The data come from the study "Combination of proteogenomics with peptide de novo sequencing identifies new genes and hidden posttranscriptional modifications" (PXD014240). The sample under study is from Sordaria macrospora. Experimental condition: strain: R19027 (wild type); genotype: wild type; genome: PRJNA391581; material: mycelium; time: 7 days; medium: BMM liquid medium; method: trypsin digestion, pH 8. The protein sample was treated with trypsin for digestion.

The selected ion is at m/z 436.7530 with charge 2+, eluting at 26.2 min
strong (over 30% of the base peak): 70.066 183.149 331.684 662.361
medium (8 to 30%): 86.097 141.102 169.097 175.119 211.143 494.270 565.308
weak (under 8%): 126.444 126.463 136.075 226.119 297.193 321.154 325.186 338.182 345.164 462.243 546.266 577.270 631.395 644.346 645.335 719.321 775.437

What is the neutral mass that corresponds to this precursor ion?
Take the m/z, subtract 1.00728, multiply what remains by 2, and you get 871.491 Da.

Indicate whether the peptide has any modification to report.
Negative.

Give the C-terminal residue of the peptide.
That is arginine (R).

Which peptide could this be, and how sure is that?
PLPAGVYR (99%)

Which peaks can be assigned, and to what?
70.066: imm P | 86.097: imm L/I | 136.075: imm Y | 141.102: internal PA-CO | 169.097: internal PA | 175.119: y1 | 183.149: a2 | 211.143: b2 | 226.119: internal PAG | 321.154: y2-NH3 | 325.186: internal PAGV | 331.684: y6²⁺ | 338.182: y2 | 494.270: y4 | 565.308: y5 | 645.335: y6-NH3 | 662.361: y6 | 775.437: y7

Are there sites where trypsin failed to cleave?
It has none.

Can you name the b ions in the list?
b2.

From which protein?
Cobalamin-independent methionine synthase MetE C-terminal/archaeal domain-containing protein (SMACR_06023, A0A8S8ZCZ2), residues 73 to 80.